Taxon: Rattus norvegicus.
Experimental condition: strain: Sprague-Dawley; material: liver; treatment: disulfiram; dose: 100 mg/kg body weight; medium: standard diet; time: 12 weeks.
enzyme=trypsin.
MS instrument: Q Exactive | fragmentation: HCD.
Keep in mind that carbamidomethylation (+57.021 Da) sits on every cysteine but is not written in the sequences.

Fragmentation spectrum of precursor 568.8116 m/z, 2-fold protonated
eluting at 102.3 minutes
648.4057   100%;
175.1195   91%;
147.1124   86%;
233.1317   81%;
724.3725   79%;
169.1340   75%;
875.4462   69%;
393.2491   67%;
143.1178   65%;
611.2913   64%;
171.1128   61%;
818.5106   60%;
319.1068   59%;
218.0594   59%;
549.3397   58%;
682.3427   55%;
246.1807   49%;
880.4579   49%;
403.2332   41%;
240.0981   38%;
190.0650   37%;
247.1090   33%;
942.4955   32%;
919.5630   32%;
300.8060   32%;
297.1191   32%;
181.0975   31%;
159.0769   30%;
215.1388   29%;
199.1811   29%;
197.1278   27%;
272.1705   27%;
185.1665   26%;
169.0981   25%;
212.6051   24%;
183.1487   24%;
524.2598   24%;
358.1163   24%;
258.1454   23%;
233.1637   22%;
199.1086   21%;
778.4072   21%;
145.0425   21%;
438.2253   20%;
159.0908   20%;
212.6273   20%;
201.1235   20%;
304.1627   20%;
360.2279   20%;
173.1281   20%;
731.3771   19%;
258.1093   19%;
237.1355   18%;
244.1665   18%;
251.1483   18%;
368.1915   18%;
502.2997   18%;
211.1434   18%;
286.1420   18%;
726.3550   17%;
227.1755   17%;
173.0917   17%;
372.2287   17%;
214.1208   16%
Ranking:
#1 CGTGIVGVFVK [99%]
Calculated monoisotopic mass: 1135.6060 Da | Error: +2.4 ppm | Taxon: Rattus norvegicus | Measured neutral mass: 1135.609 Da
Annotated peaks:
147.1124,y1
246.1807,y2
393.2491,y3
549.3397,y5
648.4057,y6
818.5106,y8
919.5630,y9
218.0594,b2
319.1068,b3
358.1163,b4-H2O
726.3550,b8-H2O
190.0650,a2
304.1627,int GVF
403.2332,int VGVF